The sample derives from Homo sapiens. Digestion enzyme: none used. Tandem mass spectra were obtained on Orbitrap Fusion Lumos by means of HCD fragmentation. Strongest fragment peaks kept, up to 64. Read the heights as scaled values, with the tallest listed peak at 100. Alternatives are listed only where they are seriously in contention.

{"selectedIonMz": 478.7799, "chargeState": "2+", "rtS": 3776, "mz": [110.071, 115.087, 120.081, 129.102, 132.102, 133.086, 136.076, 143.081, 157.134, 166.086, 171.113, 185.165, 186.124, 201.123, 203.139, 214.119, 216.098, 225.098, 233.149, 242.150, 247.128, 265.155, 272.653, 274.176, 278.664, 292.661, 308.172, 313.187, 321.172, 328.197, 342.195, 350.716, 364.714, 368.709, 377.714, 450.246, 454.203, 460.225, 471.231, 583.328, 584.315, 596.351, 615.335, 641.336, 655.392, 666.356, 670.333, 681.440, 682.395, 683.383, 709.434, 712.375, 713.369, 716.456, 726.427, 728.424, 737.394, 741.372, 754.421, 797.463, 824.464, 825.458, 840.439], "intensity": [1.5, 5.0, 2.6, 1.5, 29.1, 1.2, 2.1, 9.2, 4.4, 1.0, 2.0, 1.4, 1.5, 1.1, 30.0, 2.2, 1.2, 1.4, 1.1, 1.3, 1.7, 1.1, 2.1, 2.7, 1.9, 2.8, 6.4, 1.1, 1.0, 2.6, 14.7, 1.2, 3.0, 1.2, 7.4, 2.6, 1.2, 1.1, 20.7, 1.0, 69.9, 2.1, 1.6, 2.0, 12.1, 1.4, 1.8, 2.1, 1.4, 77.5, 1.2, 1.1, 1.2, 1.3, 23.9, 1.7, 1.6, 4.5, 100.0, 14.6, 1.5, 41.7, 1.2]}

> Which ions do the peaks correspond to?
132.102 [y(1)] | 203.139 [y(2)] | 274.176 [y(3)] | 471.231 [b(4)] | 584.315 [b(5)] | 292.661 [b(5)++] | 683.383 [b(6)] | 342.195 [b(6)++] | 754.421 [b(7)] | 377.714 [b(7)++] | 825.458 [b(8)] | 454.203 [b(4)-NH3] | 666.356 [b(6)-NH3] | 737.394 [b(7)-NH3] | 368.709 [b(7)-H2O++] | 655.392 [a(6)] | 726.427 [a(7)] | 797.463 [a(8)] | 115.087 [int(AA-CO)] | 143.081 [int(AA)] | 171.113 [int(VA)] | 242.150 [int(VAA)]

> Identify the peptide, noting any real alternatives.
RQADIVAAL (99%)

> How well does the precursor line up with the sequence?
The calculated m/z equals 478.7798; accordingly, the error equals +0.2 ppm.

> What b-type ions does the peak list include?
b4, b5, b6, b7 and b8.

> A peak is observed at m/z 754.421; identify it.
m/z 754.421 is labelled b(7), which refers to the first 7 residues (RQADIVA), charge 1+.